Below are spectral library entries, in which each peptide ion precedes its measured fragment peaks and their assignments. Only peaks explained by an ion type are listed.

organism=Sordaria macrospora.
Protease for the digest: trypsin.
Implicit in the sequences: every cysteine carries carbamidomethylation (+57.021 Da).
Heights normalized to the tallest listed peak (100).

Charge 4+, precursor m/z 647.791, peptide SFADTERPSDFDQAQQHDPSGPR
207.112 -> I=100 "a2"
235.107 -> I=22 "b2"
253.093 -> I=3 "internal HD"
306.144 -> I=2 "b3"
329.192 -> I=2 "y3"
438.704 -> I=1 "y8-NH3 2+"
513.278 -> I=56 "y5"
628.304 -> I=10 "y6"
723.324 -> I=1 "y19 3+"
765.360 -> I=16 "y7"
893.423 -> I=11 "y8"
1003.454 -> I=3 "y9-H2O"
1004.444 -> I=2 "y9-NH3"
1021.473 -> I=5 "y9"
1092.529 -> I=2 "y10"
1203.542 -> I=6 "y11-NH3"
1220.567 -> I=5 "y11"
1482.664 -> I=3 "y13"
2282.993 -> I=16 "y20"
2337.021 -> I=11 "y21-NH3"
2354.037 -> I=49 "y21"
P(correct): 99%

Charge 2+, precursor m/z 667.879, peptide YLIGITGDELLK
129.102 -> I=9 "y1-H2O"
130.086 -> I=5 "y1-NH3"
136.075 -> I=55 "Y immonium"
143.118 -> I=4 "internal IG-CO"
147.113 -> I=13 "y1"
171.112 -> I=7 "internal IG"
249.159 -> I=100 "a2"
260.196 -> I=7 "y2"
277.154 -> I=62 "b2"
284.197 -> I=4 "internal LIG"
373.278 -> I=4 "y3"
403.142 -> I=3 "internal TGDE"
419.263 -> I=3 "a4"
447.262 -> I=5 "b4"
502.319 -> I=10 "y4"
674.370 -> I=20 "y6"
775.417 -> I=53 "y7"
888.500 -> I=19 "y8"
945.525 -> I=99 "y9"
1058.607 -> I=55 "y10"
P(correct): 99%

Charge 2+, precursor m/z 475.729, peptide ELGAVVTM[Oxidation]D
72.081 -> I=65 "V immonium"
74.061 -> I=11 "T immonium"
84.045 -> I=19 "E-H2O immonium"
86.097 -> I=100 "L/I immonium"
88.040 -> I=5 "D immonium"
101.071 -> I=22 "internal GA-CO"
102.055 -> I=11 "a1"
129.066 -> I=9 "internal GA"
134.045 -> I=11 "y1"
143.118 -> I=5 "internal LG-CO"
171.113 -> I=8 "internal LG"
183.112 -> I=6 "internal VT-H2O"
201.123 -> I=9 "internal VT"
215.139 -> I=52 "a2"
217.081 -> I=11 "y2-CH4SO"
225.123 -> I=22 "b2-H2O"
228.134 -> I=14 "internal GAV"
231.080 -> I=6 "internal TM[Oxidation]-H2O"
243.135 -> I=7 "b2"
249.091 -> I=21 "internal TM[Oxidation]"
281.080 -> I=39 "y2"
282.144 -> I=11 "b3-H2O"
318.131 -> I=10 "y3-CH4SO"
353.181 -> I=34 "b4-H2O"
364.116 -> I=5 "y3-H2O"
371.193 -> I=4 "b4"
382.127 -> I=42 "y3"
442.270 -> I=4 "a5"
452.250 -> I=15 "b5-H2O"
470.260 -> I=7 "b5"
P(correct): 99%